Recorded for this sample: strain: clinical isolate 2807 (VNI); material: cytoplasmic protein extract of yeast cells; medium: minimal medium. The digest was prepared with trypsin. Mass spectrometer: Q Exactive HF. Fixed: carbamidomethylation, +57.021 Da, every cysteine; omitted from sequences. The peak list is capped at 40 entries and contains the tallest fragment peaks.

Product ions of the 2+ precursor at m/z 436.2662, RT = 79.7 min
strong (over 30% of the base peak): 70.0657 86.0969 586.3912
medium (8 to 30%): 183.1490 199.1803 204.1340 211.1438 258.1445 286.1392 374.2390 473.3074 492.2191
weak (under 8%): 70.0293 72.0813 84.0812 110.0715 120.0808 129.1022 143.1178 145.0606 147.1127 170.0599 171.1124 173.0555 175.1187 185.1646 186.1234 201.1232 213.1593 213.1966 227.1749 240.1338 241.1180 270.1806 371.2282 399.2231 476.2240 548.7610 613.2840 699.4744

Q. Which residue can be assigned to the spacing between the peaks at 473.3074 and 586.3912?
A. The gap amounts to 113.0838; the matching residue is leucine or isoleucine (L/I) at residue mass 113.0841.

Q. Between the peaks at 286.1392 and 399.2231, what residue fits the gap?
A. Gap 113.0839: leucine or isoleucine (L/I), residue mass 113.0841.

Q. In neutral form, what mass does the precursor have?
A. Result 870.518 Da; calc: (m/z − 1.00728) × 2.

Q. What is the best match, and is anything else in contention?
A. N(deam)GIIVGIGK (prob. 98%)

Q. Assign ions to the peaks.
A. 72.08 imm V; 84.08 imm K-NH3; 86.10 imm L/I; 129.10 y1-H2O; 143.12 internal-GI-CO; 145.06 a2; 147.11 y1; 171.11 internal-GI; 173.06 b2; 185.16 internal-IV-CO; 186.12 y2-H2O; 199.18 internal-II-CO; 204.13 y2; 213.16 internal-IV; 227.17 internal-II; 258.14 a3; 270.18 internal-IVG; 286.14 b3; 371.23 a4; 374.24 y4; 399.22 b4; 473.31 y5; 586.39 y6; 699.47 y7